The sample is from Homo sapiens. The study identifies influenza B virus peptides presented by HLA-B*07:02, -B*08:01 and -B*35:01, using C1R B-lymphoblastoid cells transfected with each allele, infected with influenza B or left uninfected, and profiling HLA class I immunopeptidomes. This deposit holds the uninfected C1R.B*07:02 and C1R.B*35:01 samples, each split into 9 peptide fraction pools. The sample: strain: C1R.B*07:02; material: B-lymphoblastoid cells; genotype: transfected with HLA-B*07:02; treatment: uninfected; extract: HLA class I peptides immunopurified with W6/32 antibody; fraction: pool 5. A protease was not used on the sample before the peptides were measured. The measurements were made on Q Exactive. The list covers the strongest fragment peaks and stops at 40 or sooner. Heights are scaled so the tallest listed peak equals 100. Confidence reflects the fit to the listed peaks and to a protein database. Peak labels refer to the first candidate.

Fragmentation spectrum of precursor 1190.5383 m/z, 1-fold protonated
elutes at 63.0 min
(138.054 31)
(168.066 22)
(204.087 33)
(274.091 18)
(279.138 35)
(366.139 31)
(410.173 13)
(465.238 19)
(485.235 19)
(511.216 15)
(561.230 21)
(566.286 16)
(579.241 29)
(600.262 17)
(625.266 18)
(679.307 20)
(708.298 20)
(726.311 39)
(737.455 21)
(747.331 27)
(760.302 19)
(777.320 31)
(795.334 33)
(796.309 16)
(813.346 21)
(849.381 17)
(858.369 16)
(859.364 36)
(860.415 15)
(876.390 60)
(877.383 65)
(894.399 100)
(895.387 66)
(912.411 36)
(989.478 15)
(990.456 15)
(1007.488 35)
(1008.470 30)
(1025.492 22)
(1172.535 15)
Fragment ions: 279.138 [y2], 465.238 [y4], 566.286 [y5], 410.173 [b3], 511.216 [b4], 625.266 [b5], 726.311 [b6], 813.346 [b7], 912.411 [b8], 1025.492 [b9], 708.298 [b6-H2O], 795.334 [b7-H2O], 796.309 [b7-NH3], 894.399 [b8-H2O], 895.387 [b8-NH3], 1007.488 [b9-H2O], 1008.470 [b9-NH3], 1172.535 [precursor-H2O]
Putative peptide: FFDTNTSVLM[Oxidation]
Match confidence: 99%
Lower-ranked matches: none
PTMs: oxidation on M10
Calculated mass: 1189.5325 Da
Explained intensity: 49%
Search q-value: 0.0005
Source protein: Cytoskeleton-associated protein 5 (CKAP5, Q14008)
Protein positions: 1253-1262
Protein's organism: Homo sapiens
Precursor neutral mass: 1189.531 Da